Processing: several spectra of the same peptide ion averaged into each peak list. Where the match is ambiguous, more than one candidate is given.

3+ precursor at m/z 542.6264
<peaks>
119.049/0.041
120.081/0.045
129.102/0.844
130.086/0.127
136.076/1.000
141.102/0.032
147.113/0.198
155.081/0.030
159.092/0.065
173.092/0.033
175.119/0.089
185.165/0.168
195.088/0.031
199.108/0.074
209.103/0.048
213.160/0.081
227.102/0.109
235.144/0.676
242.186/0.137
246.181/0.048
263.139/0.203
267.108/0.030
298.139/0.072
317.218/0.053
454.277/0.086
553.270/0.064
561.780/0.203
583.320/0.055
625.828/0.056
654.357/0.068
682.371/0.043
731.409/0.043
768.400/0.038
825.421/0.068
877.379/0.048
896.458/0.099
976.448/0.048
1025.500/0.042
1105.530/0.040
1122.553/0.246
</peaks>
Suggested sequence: YVLKPEAGNAEHAVK (0.99)
Formula: C73H116N20O22 | Matched intensity: 91% | Backbone bonds with an ion: 13 of 14 | Source protein: Phosphoglucomutase (pgm, P36938) | Residues: 27-41 | Order not shown by the fragments: Y1-V2
Fragment assignments: 129.102 (y1-H2O+), 130.086 (y1-NH3+), 136.076 (imm Y), 147.113 (y1+), 185.165 (internal VL-CO), 199.108 (internal PE-CO), 209.103 (internal HA), 213.160 (internal VL), 227.102 (internal PE), 235.144 (a2+), 242.186 (internal LK), 246.181 (y2+), 263.139 (b2+), 267.108 (internal EH), 298.139 (internal PEA), 317.218 (y3+), 454.277 (y4+), 553.270 (y11-NH3++), 561.780 (y11++), 583.320 (y5+), 625.828 (y12++), 654.357 (y6+), 682.371 (y13++), 768.400 (y7+), 825.421 (y8+), 896.458 (y9+), 1025.500 (y10+), 1105.530 (y11-NH3+), 1122.553 (y11+)

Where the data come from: The sample was prepared from Escherichia coli. The spectra were recorded with HCD fragmentation.